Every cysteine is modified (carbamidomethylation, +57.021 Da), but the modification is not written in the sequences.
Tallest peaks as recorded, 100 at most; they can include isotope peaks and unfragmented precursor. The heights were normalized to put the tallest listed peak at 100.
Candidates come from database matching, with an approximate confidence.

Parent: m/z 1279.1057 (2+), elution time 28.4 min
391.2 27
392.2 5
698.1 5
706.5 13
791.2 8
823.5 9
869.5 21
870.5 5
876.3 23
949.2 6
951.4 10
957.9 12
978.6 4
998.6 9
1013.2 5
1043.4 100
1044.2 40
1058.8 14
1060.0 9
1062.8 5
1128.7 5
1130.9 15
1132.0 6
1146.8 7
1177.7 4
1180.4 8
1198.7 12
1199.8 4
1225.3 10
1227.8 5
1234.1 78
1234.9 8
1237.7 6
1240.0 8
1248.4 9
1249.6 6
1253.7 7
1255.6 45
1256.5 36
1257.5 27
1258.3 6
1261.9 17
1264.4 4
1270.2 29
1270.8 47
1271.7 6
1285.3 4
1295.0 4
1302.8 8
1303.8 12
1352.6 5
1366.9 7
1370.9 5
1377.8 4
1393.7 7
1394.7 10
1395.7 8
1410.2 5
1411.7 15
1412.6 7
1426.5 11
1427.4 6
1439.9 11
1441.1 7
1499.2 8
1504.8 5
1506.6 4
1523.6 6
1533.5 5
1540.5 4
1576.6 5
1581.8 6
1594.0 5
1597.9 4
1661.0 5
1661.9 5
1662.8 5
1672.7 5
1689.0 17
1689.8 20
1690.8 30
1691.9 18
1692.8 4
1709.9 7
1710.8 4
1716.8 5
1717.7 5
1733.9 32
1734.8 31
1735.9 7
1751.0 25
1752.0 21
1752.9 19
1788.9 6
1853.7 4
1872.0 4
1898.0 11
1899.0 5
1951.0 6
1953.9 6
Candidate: VVVSCVYPLERPCEVYTDSER [99%]
Modifications: only the fixed ones; Chemical formula: C110H173N29O37S2; Error: -0.8 ppm; Matched intensity: 37%; Cleavages seen: 8 of 20; Precursor neutral mass: 2556.197 Da; Order not shown by the fragments: S4-Y7, P8-E10, P12-C13, V15-Y16, T17-D18, S19-R21
Ion assignments: 391.2 -> y3, 869.5 -> y7, 998.6 -> y8, 1255.6 -> y10, 1411.7 -> y11, 706.5 -> y11 2+, 1751.0 -> y14, 876.3 -> y14 2+, 1130.9 -> y18 2+, 1146.8 -> b10, 1302.8 -> b11, 1689.0 -> b14, 1951.0 -> b16, 1237.7 -> y10-H2O, 1393.7 -> y11-H2O, 1394.7 -> y11-NH3, 1733.9 -> y14-NH3, 1128.7 -> b10-H2O, 1661.0 -> a14, 1270.2 -> precursor-H2O 2+, 392.2 -> y3 isotope, 870.5 -> y7 isotope, 1256.5 -> y10 isotope, 1395.7 -> y11-NH3 isotope, 1412.6 -> y11 isotope, 1689.8 -> b14 isotope, 1734.8 -> y14-NH3 isotope, 1752.0 -> y14 isotope

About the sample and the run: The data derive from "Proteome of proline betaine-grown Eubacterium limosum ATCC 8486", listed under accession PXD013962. Sample source (organism): Eubacterium limosum. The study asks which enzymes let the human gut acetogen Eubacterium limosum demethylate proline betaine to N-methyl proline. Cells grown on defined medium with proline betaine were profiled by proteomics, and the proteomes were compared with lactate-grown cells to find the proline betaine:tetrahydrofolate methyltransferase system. Sample conditions: strain: ATCC 8486; material: cells; medium: defined medium with 50 mM proline betaine; treatment: growth substrate proline betaine. Protein digestion was performed with trypsin. Acquired on Orbitrap Fusion. Fragments were measured at unit resolution, so match them within 0.5 m/z.